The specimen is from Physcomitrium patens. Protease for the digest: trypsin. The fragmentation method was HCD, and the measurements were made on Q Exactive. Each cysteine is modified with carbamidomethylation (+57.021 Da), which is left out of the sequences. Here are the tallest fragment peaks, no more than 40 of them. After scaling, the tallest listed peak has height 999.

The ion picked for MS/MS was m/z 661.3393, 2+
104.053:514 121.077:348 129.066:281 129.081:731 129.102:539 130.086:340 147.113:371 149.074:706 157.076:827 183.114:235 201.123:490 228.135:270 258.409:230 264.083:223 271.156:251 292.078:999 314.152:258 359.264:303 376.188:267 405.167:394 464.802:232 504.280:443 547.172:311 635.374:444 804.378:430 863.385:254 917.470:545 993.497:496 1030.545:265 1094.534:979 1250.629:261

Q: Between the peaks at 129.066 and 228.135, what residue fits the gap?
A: Delta = 99.069; match: valine (V) (residue mass 99.068).

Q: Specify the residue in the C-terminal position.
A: Lysine, symbol K.

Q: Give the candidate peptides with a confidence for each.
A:
1) AGVTDDQFEIVK: very high

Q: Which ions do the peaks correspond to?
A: 1094.534: y9, 129.102: y1-H2O, 993.497: y8, 635.374: y5, 147.113: y1, 130.086: y1-NH3, 359.264: y3, 129.066: b2, 228.135: b3, 1250.629: y11

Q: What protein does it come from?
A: Anaerobic nitrite reductase GLB0 (GLB0, Q9M630), residues 122 to 133.

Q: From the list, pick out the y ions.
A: y1, y3, y5, y8, y9 and y11.